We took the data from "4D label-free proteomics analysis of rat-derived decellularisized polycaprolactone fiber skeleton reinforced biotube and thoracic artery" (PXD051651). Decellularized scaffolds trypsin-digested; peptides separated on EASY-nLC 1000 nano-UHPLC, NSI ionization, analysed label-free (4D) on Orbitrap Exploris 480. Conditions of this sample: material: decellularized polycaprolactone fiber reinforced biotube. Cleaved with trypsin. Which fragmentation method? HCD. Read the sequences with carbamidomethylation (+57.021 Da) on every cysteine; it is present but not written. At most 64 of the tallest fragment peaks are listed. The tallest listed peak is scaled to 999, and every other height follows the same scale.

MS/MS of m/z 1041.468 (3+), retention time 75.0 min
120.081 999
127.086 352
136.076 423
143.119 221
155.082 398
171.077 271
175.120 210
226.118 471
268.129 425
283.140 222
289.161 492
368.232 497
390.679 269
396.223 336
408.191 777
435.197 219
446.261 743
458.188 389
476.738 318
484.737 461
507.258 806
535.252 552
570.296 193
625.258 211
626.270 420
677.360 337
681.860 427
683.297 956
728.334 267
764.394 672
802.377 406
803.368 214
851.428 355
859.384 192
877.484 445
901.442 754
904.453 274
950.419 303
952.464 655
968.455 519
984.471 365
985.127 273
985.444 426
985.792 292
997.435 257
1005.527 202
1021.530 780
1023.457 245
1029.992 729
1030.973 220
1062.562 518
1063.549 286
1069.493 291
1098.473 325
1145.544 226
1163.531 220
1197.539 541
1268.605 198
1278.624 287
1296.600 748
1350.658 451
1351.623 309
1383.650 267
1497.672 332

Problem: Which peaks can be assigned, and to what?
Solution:
mz,ion
408.191,y3 +CTK
507.258,y4 +V
677.360,y6 +GI
764.394,y7 +S
877.484,y8 +L
1005.527,y9 +Q
1062.562,y10 +G
1350.658,y12 +CQ
435.197,b3 +DYR
997.435,b8
1098.473,b9 +T
1197.539,b10 +V
1296.600,b11 +V
1383.650,b12 +S
1497.672,b13 +N
1268.605,a11
120.081,immonium F
136.076,immonium Y

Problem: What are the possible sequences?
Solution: DYRTGPCFTVVSNQM[Oxidation]CQGQLSGIVCTK [strong]

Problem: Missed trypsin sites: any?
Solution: n = 1; after R3.

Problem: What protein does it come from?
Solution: Fibrillin-1 (Fbn1, A6HPX0), residues 180 to 206.

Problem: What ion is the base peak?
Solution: Ion: immonium F. m/z: 120.081. Corresponds to the immonium ion of phenylalanine.

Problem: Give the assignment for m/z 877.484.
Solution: The peak at m/z 877.484 is the ion y8, which here means the last 8 residues (LSGIVCTK), charge 1+.